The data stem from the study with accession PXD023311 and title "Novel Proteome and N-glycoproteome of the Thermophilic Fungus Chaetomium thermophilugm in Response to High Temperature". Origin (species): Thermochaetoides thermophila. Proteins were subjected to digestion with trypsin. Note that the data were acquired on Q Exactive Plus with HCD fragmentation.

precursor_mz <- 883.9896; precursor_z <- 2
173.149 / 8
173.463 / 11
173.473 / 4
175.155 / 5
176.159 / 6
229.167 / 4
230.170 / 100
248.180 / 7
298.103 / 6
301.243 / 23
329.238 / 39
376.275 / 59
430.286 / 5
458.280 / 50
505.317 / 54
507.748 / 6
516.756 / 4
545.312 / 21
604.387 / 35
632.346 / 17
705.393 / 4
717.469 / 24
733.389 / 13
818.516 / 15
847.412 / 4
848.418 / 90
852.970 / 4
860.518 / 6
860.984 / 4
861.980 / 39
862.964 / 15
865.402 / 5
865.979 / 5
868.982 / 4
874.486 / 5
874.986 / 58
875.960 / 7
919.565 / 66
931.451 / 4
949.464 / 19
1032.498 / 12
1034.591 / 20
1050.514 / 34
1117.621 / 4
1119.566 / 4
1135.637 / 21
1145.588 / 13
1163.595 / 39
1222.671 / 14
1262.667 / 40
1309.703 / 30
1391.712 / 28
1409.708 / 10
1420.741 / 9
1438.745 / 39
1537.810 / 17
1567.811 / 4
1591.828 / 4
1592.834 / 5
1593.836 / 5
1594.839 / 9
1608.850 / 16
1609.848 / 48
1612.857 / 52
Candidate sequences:
  (tmt)-VESSTDTTLVEK(tmt)	secure, 99%
Modified residues: a TMT 6/10/11-plex tag on the N-terminus and a TMT 6/10/11-plex tag on K12; Bonds covered: 11 of 11; Source protein: Major facilitator superfamily (MFS) profile domain-containing protein (CTHT_0011830, G0S0Z9); Residues: 219-230; Protein's organism: Chaetomium thermophilum; Observed mass: 1765.965 Da; Order not shown by the fragments: none
Fragment assignments: 230.170 -> intact tag, 301.243 -> a_1, 329.238 -> b_1, 376.275 -> y_1, 430.286 -> a_2, 458.280 -> b_2, 505.317 -> y_2, 545.312 -> b_3, 604.387 -> y_3, 632.346 -> b_4, 705.393 -> a_5, 717.469 -> y_4, 733.389 -> b_5, 818.516 -> y_5, 848.418 -> b_6, 874.986 -> parent-H2O^2, 919.565 -> y_6, 931.451 -> b_7-H2O, 949.464 -> b_7, 1032.498 -> b_8-H2O, 1034.591 -> y_7, 1050.514 -> b_8, 1117.621 -> y_8-H2O, 1135.637 -> y_8, 1145.588 -> b_9-H2O, 1163.595 -> b_9, 1222.671 -> y_9, 1262.667 -> b_10, 1309.703 -> y_10, 1391.712 -> b_11, 1420.741 -> y_11-H2O, 1438.745 -> y_11